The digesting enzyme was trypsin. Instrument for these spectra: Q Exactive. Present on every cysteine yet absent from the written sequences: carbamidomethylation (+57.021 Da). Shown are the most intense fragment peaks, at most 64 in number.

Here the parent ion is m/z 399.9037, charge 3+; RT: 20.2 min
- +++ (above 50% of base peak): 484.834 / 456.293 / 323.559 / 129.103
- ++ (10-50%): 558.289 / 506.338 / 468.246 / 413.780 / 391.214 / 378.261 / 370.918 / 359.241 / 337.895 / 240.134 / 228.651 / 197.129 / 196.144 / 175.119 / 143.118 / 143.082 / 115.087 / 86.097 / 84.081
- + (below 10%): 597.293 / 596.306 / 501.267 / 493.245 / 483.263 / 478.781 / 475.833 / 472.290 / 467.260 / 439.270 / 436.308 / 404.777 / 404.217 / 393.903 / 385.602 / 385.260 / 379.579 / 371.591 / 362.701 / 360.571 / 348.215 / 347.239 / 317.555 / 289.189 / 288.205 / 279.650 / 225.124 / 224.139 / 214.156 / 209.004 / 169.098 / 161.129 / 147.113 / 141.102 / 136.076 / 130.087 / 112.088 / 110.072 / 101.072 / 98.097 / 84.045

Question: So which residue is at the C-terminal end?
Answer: Residue: arginine (R).

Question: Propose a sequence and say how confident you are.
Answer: QIKDEKPALR
Confidence: 99%

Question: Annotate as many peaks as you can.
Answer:
- y4, 456.293
- imm. K-NH3, 84.081
- y4++, 228.651
- y1, 175.119
- b4-NH3, 468.246
- y3, 359.241
- imm. L/I, 86.097
- a2, 214.156
- imm. E-H2O, 84.045
- b2-H2O, 224.139
- b6-H2O++, 362.701
- internal KDEK, 501.267
- y6-H2O++, 348.215
- b4-H2O, 467.260
- y8++, 478.781
- b2-NH3, 225.124
- p-H2O+++, 393.903
- y2, 288.205
- a1, 101.072
- b5-NH3, 597.293
- y4-NH3, 439.270
- b5-H2O, 596.306
- imm. R-NH3, 112.088

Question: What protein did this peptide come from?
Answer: LuxR family transcriptional regulator (WS90_32300, A0A103UN53, Burkholderia cepacia), residues 68 to 77 (shared; other genes: 6).

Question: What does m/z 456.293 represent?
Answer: That's y4 at m/z 456.293, in other words the last 4 residues (PALR), charge 1+.

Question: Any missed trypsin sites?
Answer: Missed after K3; count 1.

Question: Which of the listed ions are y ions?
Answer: y1, y2, y3, y4 and y8.